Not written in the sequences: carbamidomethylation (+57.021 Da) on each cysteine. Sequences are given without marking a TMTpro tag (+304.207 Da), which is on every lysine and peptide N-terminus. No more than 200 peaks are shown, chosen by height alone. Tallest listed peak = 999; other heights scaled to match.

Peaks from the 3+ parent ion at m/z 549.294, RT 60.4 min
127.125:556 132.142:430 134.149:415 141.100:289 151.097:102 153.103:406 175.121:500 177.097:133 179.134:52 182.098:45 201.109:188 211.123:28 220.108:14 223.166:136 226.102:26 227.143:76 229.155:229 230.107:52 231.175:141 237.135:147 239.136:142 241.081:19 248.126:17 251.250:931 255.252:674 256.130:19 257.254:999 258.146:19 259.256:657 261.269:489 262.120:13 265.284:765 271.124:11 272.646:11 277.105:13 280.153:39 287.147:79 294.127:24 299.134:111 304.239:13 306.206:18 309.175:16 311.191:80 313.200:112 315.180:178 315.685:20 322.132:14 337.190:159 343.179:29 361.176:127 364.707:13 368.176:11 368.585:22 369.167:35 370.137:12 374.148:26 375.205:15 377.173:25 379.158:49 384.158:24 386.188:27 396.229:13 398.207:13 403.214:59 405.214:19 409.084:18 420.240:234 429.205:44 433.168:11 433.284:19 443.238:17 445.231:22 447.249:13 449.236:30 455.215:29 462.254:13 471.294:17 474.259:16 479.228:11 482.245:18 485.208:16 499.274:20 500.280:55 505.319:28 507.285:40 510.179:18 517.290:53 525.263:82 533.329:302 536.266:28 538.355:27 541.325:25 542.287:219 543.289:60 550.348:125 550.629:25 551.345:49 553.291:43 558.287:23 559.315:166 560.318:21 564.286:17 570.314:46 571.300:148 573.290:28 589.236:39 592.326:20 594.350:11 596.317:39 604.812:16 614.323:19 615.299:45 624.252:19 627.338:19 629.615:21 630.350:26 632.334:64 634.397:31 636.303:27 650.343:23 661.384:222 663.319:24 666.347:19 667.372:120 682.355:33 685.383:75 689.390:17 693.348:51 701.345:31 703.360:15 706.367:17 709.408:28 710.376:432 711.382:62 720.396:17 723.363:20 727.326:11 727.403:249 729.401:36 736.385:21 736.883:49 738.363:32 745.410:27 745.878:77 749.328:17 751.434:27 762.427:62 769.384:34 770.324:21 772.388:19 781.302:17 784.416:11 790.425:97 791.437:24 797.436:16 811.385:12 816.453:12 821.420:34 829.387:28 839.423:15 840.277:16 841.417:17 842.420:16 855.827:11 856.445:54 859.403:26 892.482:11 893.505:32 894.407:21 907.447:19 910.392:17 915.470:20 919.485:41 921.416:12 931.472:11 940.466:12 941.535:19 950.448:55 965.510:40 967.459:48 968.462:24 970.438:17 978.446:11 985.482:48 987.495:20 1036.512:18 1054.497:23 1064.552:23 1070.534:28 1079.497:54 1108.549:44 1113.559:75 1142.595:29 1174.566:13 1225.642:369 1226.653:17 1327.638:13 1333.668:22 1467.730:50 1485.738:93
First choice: DLQEEPAPMRR
Reliability: high, 99%
Monoisotopic mass: 1644.8578 Da; Intensity explained: 28%; Bond coverage: 9 of 10; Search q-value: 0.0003; From protein: Leucine-rich PPR motif-containing protein, mitochondrial (Lrpprc, G3GV47); Position in protein: 67-77; Precursor neutral mass: 1644.860 Da
Peak identities:
| m/z | ion |
|---|---|
| 175.12 | y1 |
| 462.25 | y3 |
| 559.32 | y4 |
| 630.35 | y5 |
| 727.40 | y6 |
| 856.45 | y7 |
| 985.48 | y8 |
| 1113.56 | y9 |
| 420.24 | b1 |
| 533.33 | b2 |
| 661.38 | b3 |
| 790.43 | b4 |
| 919.49 | b5 |
| 736.39 | b10^2 |
| 445.23 | y3-NH3 |
| 542.29 | y4-NH3 |
| 710.38 | y6-NH3 |
| 839.42 | y7-NH3 |
| 967.46 | y8-H2O |
| 604.81 | y10-H2O^2 |
| 1070.53 | b7-NH3 |
| 762.43 | a4 |
| 553.29 | internal PAPMR |
| 127.13 | tag reporter |
| 132.14 | tag reporter |
| 134.15 | tag reporter |
| 543.29 | y4-NH3 isotope |
| 560.32 | y4 isotope |
| 711.38 | y6-NH3 isotope |
| 968.46 | y8-H2O isotope |

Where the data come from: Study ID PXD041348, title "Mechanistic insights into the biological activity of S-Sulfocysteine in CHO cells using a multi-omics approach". The sample is from Cricetulus griseus. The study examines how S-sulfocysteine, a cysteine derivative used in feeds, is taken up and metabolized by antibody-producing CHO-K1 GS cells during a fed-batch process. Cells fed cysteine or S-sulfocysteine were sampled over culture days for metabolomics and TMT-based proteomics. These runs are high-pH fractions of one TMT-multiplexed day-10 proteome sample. Sample conditions: run type: fraction series; strain: CHO-K1 GS; material: cells; extract: tryptic peptides, high pH reversed-phase fraction; fraction: fraction 1. The proteins underwent trypsin digestion. The data come from timsTOF Pro.